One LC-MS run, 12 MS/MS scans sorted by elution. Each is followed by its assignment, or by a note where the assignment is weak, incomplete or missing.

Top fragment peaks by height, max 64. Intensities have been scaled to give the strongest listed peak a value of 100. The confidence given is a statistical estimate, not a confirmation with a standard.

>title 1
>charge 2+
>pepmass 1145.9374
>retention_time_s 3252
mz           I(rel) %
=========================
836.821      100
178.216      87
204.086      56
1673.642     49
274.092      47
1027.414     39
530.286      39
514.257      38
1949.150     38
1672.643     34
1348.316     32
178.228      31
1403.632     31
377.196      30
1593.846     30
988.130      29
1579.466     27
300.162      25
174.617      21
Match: [Acetyl]-AEGGFDPC[Carbamidomethyl]EC[Carbamidomethyl]VC[Carbamidomethyl]SHEHAMR, uncertain, 60%; other, uncertain, 40%
What each peak is: y13++ at 836.821 | y13 iso1 at 1673.642 | y8 at 1027.414 | y4 at 514.257 | y13 at 1672.643 | y3 at 377.196

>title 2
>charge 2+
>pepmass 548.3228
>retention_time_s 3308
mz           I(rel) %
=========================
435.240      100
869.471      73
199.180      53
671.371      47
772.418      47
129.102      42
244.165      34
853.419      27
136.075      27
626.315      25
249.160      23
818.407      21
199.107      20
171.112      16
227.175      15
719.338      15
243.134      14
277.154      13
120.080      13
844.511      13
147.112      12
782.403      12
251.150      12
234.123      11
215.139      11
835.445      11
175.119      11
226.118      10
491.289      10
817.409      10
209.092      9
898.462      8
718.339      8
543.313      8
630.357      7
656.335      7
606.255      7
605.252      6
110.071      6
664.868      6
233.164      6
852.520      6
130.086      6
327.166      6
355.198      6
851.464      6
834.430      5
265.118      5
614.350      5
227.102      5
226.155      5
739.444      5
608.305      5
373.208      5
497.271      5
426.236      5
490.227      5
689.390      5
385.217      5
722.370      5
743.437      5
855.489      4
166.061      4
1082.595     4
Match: LLPTGAGLEPK, secure, 99%
What each peak is: y9++ at 435.240 | y9 at 869.471 | a2 at 199.180 | y7 at 671.371 | y8 at 772.418 | y1-H2O at 129.102 | y2 at 244.165 | PT internal at 199.107 | GL internal at 171.112 | b2 at 227.175 | LE internal at 243.134 | y1 at 147.112 | LE-CO internal at 215.139 | EP-H2O internal at 209.092 | y5 at 543.313 | y1-NH3 at 130.086 | PTGA internal at 327.166 | y3-H2O at 355.198 | y9-H2O at 851.464 | y6 at 614.350 | EP internal at 227.102 | y2-H2O at 226.155 | y3 at 373.208 | PTGAGL internal at 497.271 | y9-H2O++ at 426.236

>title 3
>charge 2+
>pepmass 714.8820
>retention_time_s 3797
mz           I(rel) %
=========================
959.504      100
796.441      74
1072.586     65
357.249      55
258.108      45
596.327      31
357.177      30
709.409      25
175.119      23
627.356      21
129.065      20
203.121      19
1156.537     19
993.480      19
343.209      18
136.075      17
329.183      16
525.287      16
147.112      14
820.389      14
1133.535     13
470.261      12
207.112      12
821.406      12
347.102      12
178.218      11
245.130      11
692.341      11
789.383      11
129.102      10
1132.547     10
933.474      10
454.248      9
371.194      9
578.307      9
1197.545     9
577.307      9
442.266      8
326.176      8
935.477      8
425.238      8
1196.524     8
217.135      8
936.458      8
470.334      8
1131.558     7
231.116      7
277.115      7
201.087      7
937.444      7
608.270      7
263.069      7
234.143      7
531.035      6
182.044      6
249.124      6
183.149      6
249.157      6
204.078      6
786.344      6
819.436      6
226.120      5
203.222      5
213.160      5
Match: GAEVLYSLAAAHAR, secure, 99%
What each peak is: y9 at 959.504 | y8 at 796.441 | y10 at 1072.586 | b3 at 258.108 | y6 at 596.327 | b4 at 357.177 | y7 at 709.409 | y1 at 175.119 | b2 at 129.065 | immonium Y at 136.075 | a4 at 329.183 | y5 at 525.287 | b5 at 470.261 | y4 at 454.248 | a5 at 442.266 | AE internal at 201.087 | VL internal at 213.160
Likely interfering peptide: MVDM[Oxidation]LQDSFPAR (2+, m/z 713.33): b2 at 231.116 | y3 at 343.209 | y5 at 577.307 | y7 at 820.389 | y8 at 933.474

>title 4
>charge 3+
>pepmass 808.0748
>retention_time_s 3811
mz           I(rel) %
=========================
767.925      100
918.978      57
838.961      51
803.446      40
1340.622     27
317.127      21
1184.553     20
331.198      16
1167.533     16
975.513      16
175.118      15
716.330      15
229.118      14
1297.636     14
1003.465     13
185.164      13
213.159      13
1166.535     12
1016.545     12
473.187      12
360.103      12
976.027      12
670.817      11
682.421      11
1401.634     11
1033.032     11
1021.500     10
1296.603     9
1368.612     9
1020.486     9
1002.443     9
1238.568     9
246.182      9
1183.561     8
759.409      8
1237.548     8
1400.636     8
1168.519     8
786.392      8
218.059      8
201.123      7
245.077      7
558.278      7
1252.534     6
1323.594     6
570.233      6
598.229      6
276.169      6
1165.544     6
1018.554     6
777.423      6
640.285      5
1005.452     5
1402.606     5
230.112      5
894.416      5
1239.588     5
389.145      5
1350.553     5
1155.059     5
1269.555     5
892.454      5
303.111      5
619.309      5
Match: LDEDLC[Carbamidomethyl]AAPANGGNVSRPPVTLR, probable, 90%
What each peak is: y15++ at 767.925 | y18++ at 918.978 | y17++ at 838.961 | y16++ at 803.446 | y19++ at 975.513 | y1 at 175.118 | b2 at 229.118 | b4 at 473.187 | DED internal at 360.103 | y6 at 682.421 | y20++ at 1033.032 | y15-NH3++ at 759.409 | a2 at 201.123 | DE internal at 245.077 | DLC[Carbamidomethyl] internal at 389.145 | y22++ at 1155.059 | C[Carbamidomethyl]AA internal at 303.111

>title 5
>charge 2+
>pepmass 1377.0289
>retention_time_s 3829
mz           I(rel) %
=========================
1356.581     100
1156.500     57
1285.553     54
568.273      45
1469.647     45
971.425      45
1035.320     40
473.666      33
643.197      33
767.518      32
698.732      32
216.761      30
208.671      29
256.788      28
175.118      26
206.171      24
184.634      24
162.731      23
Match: EPGC[Carbamidomethyl]GC[Carbamidomethyl]C[Carbamidomethyl]MTC[Carbamidomethyl]ALAEGQSC[Carbamidomethyl]GVYTER, probable, 90%
What each peak is: y12 at 1356.581 | y10 at 1156.500 | y11 at 1285.553 | y4 at 568.273 | y13 at 1469.647 | y8 at 971.425 | b9-H2O at 1035.320 | b6-H2O at 643.197 | y1 at 175.118

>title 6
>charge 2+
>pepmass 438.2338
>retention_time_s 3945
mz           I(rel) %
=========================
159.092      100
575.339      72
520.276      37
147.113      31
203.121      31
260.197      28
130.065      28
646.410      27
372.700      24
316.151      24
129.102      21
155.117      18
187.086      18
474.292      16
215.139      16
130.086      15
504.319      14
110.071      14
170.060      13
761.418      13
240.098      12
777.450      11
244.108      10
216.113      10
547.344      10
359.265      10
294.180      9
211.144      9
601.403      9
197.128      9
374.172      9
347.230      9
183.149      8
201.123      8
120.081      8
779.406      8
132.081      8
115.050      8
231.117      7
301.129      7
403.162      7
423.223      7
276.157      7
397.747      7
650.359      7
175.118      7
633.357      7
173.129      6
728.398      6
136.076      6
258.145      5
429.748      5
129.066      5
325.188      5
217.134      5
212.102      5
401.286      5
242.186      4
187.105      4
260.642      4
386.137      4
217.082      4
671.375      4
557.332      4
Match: GGWTDVLK, secure, 99%
What each peak is: immonium W at 159.092 | y5 at 575.339 | y1 at 147.113 | y2 at 260.197 | y6-NH3++ at 372.700 | TDV internal at 316.151 | y1-H2O at 129.102 | y4 at 474.292 | y1-NH3 at 130.086 | y6 at 761.418 | y3 at 359.265 | b2 at 115.050 | b3 at 301.129 | WTD internal at 403.162 | y2-H2O at 242.186 | y5-H2O at 557.332

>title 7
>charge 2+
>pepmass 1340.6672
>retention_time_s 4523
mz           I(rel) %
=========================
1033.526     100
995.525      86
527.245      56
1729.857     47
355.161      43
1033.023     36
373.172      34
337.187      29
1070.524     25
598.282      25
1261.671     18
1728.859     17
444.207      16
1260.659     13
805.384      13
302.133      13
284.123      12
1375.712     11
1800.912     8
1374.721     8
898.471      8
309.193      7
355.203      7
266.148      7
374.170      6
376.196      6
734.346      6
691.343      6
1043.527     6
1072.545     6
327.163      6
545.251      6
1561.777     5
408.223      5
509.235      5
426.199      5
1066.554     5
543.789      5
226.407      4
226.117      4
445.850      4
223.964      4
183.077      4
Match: [Acetyl]-SATAATAPPAAPAGEGGPPAPPPNLTSNR, probable, 90%
What each peak is: y9 at 995.525 | b6-H2O at 527.245 | b4-H2O at 355.161 | y22++ at 1033.023 | b4 at 373.172 | APPA internal at 337.187 | b7-H2O at 598.282 | y12 iso1 at 1261.671 | y18 at 1728.859 | b5 at 444.207 | y12 at 1260.659 | b3 at 302.133 | b3-H2O at 284.123 | y14 at 1374.721 | y8 at 898.471 | APP internal at 266.148 | y3 at 376.196 | b6 at 545.251 | PAAPA internal at 408.223 | b5-H2O at 426.199 | y10 at 1066.554 | PAG internal at 226.117 | b2-H2O at 183.077

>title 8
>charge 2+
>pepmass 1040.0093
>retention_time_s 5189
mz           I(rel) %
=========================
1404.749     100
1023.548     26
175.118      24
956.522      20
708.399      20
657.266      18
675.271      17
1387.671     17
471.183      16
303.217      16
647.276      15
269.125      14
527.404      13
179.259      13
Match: ETGSGGWPNGLTVDYLEKR, probable, 90%
What each peak is: y12 at 1404.749 | y8 at 1023.548 | y1 at 175.118 | y5 at 708.399 | b7-H2O at 657.266 | b7 at 675.271 | b6-H2O at 471.183 | y2 at 303.217 | a7 at 647.276 | PNG internal at 269.125

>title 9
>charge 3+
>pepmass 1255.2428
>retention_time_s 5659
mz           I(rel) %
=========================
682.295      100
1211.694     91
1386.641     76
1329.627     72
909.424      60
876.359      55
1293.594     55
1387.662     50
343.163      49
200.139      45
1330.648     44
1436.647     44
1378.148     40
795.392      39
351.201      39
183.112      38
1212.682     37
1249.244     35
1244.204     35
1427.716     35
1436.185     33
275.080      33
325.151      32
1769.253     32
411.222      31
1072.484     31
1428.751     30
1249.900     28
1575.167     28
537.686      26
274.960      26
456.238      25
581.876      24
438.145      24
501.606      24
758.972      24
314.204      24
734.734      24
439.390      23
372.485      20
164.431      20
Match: QVDLC[Carbamidomethyl]NYVSVNGATAHPHIENDGTVYNIGNC[Carbamidomethyl]FGK, probable, 90%
What each peak is: y6 at 682.295 | y26++ at 1386.641 | y12 at 1329.627 | y8 at 909.424 | b7-NH3 at 876.359 | y24++ at 1293.594 | b3 at 343.163 | a2 at 200.139 | y26-NH3++ at 1378.148 | y7 at 795.392 | y3 at 351.201 | precursor-H2O+++ at 1249.244 | y27++ at 1436.185 | C[Carbamidomethyl]N internal at 275.080 | b3-H2O at 325.151 | y9 at 1072.484 | b4 at 456.238 | C[Carbamidomethyl]NY internal at 438.145

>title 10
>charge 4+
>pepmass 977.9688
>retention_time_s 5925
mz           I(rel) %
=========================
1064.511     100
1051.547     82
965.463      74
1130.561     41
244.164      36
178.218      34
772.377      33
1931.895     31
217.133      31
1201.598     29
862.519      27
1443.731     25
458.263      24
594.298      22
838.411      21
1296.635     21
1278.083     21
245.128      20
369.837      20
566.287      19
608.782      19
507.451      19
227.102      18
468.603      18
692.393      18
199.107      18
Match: KLESPPPSTNPFLEDEPTPEMEELATEKGDLDQPK, probable, 90%
What each peak is: y19++ at 1064.511 | b10 at 1051.547 | y17++ at 965.463 | y10 at 1130.561 | y2 at 244.164 | y7 at 772.377 | PF-CO internal at 217.133 | y11 at 1201.598 | y13 at 1443.731 | b4 at 458.263 | PF internal at 245.128 | b11-NH3++ at 566.287 | EP internal at 227.102 | PT internal at 199.107

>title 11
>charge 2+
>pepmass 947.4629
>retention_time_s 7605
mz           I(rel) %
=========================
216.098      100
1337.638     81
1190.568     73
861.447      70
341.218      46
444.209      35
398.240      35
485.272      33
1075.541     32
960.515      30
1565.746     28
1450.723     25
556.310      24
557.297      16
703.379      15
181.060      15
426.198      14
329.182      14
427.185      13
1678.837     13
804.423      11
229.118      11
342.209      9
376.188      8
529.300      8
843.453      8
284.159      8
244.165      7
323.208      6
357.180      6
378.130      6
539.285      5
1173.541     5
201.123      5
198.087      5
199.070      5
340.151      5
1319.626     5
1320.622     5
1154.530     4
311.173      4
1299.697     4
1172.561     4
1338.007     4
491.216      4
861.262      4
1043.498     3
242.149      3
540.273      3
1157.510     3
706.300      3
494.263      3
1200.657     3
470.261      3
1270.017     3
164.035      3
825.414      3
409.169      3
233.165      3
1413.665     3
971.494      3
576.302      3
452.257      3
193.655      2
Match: SQLDLFDDVGTFASGPPK, secure, 99%
What each peak is: b2 at 216.098 | y13 at 1337.638 | y12 at 1190.568 | y9 at 861.447 | y3 at 341.218 | b4 at 444.209 | y4 at 398.240 | y5 at 485.272 | y11 at 1075.541 | y10 at 960.515 | y15 at 1565.746 | y14 at 1450.723 | y6 at 556.310 | b5 at 557.297 | y7 at 703.379 | b4-H2O at 426.198 | b3 at 329.182 | b4-NH3 at 427.185 | y16 at 1678.837 | y8 at 804.423 | LD internal at 229.118 | DLF internal at 376.188 | a5 at 529.300 | y2 at 244.165 | y3-H2O at 323.208 | QLD internal at 357.180 | FDD internal at 378.130 | b5-H2O at 539.285 | b11-H2O at 1173.541 | LD-CO internal at 201.123 | b2-H2O at 198.087 | b2-NH3 at 199.070 | y13-H2O at 1319.626 | b12-H2O at 1320.622 | b3-H2O at 311.173 | y12-H2O at 1172.561 | DLFD internal at 491.216 | QL internal at 242.149 | QLDL internal at 470.261

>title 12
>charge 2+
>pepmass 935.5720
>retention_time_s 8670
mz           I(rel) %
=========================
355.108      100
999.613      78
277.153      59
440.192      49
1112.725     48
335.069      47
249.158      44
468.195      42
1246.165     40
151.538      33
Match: YLLPLSALGTVAGAAVLLK, uncertain, 60%; other, uncertain, 40%
What each peak is: y11 at 999.613 | b2 at 277.153 | y12 at 1112.725 | a2 at 249.158

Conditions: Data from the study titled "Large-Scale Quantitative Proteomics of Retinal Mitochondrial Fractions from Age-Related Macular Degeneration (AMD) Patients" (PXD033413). The sample under study is from Homo sapiens. Recorded for this sample: material: retinal pigment epithelium, organelle-enriched fraction; clinical group: no AMD (Minnesota Grading System stage 1). Cleavage enzyme: trypsin. Acquisition was done on Orbitrap Fusion Lumos.